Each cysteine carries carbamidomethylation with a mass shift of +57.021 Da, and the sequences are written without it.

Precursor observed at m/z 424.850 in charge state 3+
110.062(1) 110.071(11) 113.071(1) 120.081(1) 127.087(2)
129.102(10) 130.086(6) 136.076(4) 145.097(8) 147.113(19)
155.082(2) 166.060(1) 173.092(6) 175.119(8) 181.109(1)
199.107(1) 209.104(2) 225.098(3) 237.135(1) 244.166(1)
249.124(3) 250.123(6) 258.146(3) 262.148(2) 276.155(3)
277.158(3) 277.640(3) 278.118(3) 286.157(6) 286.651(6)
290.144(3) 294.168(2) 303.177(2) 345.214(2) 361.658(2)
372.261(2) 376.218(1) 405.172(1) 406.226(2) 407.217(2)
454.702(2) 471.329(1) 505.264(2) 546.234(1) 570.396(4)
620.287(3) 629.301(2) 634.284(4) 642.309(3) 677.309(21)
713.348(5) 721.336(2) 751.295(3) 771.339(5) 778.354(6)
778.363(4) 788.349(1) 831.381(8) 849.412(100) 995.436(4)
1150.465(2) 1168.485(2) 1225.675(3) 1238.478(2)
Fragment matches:
| m/z | ion |
|---|---|
| 175.119 | y1 |
| 290.144 | y2 |
| 405.172 | y3 |
| 634.284 | y5 |
| 771.339 | y6 |
| 454.702 | y7++ |
| 995.436 | y8 |
| 278.118 | b2 |
| 361.658 | b6-H2O++ |
| 250.123 | a2 |
| 110.071 | H immonium |
| 136.076 | Y immonium |
Proposed sequence: NYSHHTQDDR, probability 0.90
Modified residues: none; Molecular formula: C51H73N19O20; Theoretical neutral mass: 1271.5279 Da; Matched intensity: 16%; Backbone bonds with an ion: 7 of 9; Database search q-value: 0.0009; Taxon: Homo sapiens; Measured neutral mass: 1271.528 Da; Cleavage: one end was not made by the enzyme

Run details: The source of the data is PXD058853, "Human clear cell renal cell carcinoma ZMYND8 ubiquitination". The analysed material came from Homo sapiens. The study asks how the ubiquitin ligase adaptor SPOP modifies ZMYND8 in clear cell renal cell carcinoma and drives mTOR inhibitor resistance. For this dataset, tagged ZMYND8 was co-expressed with ubiquitin and SPOP in 293T cells and immunopurified (anti-HA or anti-Flag) to map ubiquitination sites. Sample conditions: strain: HEK293T; material: cell lysate immunoprecipitate; genotype: overexpression of tagged ZMYND8, ubiquitin and SPOP. Proteolytic enzyme: trypsin. Measured on LTQ Orbitrap Elite. These are deconvoluted peaks, so an ion of higher charge, the precursor included, can appear at its 1+ m/z.